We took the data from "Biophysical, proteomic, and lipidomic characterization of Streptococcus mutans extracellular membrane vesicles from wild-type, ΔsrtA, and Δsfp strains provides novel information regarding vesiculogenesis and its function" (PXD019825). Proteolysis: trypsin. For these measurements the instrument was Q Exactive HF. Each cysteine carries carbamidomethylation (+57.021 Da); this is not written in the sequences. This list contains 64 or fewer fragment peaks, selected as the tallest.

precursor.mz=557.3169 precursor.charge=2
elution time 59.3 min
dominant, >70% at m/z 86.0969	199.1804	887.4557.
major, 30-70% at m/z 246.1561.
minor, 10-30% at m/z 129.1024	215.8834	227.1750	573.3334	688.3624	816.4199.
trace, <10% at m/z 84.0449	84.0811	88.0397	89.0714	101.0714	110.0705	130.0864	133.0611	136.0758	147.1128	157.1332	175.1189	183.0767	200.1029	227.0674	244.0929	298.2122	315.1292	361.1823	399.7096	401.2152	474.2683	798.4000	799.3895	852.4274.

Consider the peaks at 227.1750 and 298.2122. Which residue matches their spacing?
The observed gap, 71.0372, agrees with the residue mass of alanine (A), 71.0371.

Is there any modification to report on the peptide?
No, none to report.

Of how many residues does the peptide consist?
The peptide is 10 residues long.

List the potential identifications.
#1 LIAQDVLDAR	0.99

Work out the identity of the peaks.
| m/z | ion |
|---|---|
| 175.1189 | y(1)+ |
| 246.1561 | y(2)+ |
| 361.1823 | y(3)+ |
| 474.2683 | y(4)+ |
| 573.3334 | y(5)+ |
| 688.3624 | y(6)+ |
| 816.4199 | y(7)+ |
| 887.4557 | y(8)+ |
| 227.1750 | b(2)+ |
| 298.2122 | b(3)+ |
| 799.3895 | y(7)-NH3+ |
| 399.7096 | y(7)-H2O++ |
| 199.1804 | a(2)+ |
| 200.1029 | internal AQ |
| 244.0929 | internal QD |
| 315.1292 | internal AQD |
| 84.0449 | imm Q-NH3 |
| 86.0969 | imm L/I |
| 88.0397 | imm D |
| 101.0714 | imm Q |

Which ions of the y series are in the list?
y1, y2, y3, y4, y5, y6, y7 and y8.

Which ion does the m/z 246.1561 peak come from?
The m/z 246.1561 peak is y(2)+, meaning the last 2 residues (AR), charge 1+.

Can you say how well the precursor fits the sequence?
Theory gives m/z 557.3168; the error is then +0.2 ppm.

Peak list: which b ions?
b2 and b3.